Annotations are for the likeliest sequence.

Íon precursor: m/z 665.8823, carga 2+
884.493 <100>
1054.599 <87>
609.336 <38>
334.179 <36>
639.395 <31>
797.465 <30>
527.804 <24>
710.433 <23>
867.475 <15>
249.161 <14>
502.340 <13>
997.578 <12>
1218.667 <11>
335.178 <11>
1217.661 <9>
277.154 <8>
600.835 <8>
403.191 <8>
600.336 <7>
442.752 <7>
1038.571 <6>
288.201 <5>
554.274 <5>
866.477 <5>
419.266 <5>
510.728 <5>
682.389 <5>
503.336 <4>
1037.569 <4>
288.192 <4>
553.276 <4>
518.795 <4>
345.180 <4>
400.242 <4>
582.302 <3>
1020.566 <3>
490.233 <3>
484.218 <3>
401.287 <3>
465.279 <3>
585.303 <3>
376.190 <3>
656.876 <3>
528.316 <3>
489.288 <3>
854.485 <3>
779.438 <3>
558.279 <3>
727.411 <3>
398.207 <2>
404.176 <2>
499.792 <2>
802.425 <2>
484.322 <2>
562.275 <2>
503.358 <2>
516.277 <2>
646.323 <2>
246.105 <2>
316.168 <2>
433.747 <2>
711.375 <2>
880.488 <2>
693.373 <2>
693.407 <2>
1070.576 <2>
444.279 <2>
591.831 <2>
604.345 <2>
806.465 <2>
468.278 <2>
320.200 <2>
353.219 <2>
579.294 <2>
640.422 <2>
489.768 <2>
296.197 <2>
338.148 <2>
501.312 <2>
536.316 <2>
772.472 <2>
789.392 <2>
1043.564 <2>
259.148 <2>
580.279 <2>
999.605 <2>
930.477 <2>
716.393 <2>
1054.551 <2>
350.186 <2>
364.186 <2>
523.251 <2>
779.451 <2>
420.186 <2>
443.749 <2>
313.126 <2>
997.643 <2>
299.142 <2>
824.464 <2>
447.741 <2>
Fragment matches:
288.20 → y2 +LR
401.29 → y3 +L
502.34 → y4 +T
639.40 → y5 +H
710.43 → y6 +A
797.47 → y7 +S
884.49 → y8 +S
442.75 → y8++
997.58 → y9 +I
1054.60 → y10 +G
527.80 → y10++
1217.66 → y11 +Y
609.34 → y11++
277.15 → b2 +IY
334.18 → b3 +G
930.48 → b9
1043.56 → b10 +L
484.32 → y4-H2O
693.41 → y6-NH3
779.45 → y7-H2O
866.48 → y8-H2O
867.48 → y8-NH3
433.75 → y8-H2O++
1037.57 → y10-NH3
518.80 → y10-H2O++
600.34 → y11-H2O++
259.15 → b2-H2O
316.17 → b3-H2O
516.28 → b5-H2O
249.16 → a2
656.88 → prec-H2O++
345.18 → int. GISS
465.28 → int. HTLL
600.84 → y11-H2O++ iso1
1218.67 → y11 iso1
Top candidate: IYGISSAHTLLR
Probability: 99%
Mods: none; Molecular formula: C60H99N17O17; Calculated mass: 1329.7405 Da; Error: +7.2 ppm; Share of listed intensity explained: 74%; Bonds covered: 10 of 11; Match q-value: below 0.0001; Protein's organism: Homo sapiens; Neutral mass: 1329.750 Da

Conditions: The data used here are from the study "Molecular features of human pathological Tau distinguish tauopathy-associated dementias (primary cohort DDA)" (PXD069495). Taxonomy: Homo sapiens. Conditions of this sample: material: cerebral cortex; clinical group: Alzheimer disease; extract: sarkosyl-insoluble fraction. Protein cleavage by trypsin. Measurements were performed with timsTOF Pro as the instrument.